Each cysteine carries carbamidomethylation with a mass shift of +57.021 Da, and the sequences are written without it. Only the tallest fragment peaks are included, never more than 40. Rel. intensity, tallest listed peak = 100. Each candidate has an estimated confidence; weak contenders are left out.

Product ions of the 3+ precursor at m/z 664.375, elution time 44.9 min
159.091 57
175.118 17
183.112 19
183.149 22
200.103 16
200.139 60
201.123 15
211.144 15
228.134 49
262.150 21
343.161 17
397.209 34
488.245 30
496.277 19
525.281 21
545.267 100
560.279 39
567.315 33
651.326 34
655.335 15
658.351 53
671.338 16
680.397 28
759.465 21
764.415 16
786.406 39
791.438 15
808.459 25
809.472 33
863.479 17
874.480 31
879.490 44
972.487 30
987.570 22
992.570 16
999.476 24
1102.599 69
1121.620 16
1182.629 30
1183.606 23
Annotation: y1 = 175.118; y2 = 262.150; y4 = 488.245; y5 = 545.267; y6 = 658.351; y7 = 786.406; y8 = 972.487; y10 = 1182.629; int. PLWQ = 525.281; immonium W = 159.091
Call: VVGQALAGIPLWQLGPESR (0.90)
Mods: none; Formula: C91H147N25O25; Monoisotopic mass: 1990.1000 Da; Matched intensity: 33%; From protein: Uncharacterized protein LOC107760560 (LOC107760560, A0A1S3X344); Position in protein: 1051-1069; Precursor neutral mass: 1990.103 Da
Probably co-isolated: AGVSDLGAAQELAQLAVSYK, 3+, precursor 664.35. Ions: b3 = 228.134; y3 = 397.209; y4 = 496.277; y5 = 567.315; b8 = 671.338; y6 = 680.397; y7 = 808.459; y8 = 879.490; y9 = 992.570; b11 = 999.476; y10 = 1121.620

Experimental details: Species sampled: Nicotiana benthamiana. Conditions of this sample: material: leaf; treatment: biotin labelling; time: 2 h; extract: streptavidin enrichment of biotinylated proteins. Proteins were digested with trypsin. The instrument in this experiment was Q Exactive; ions were fragmented by HCD.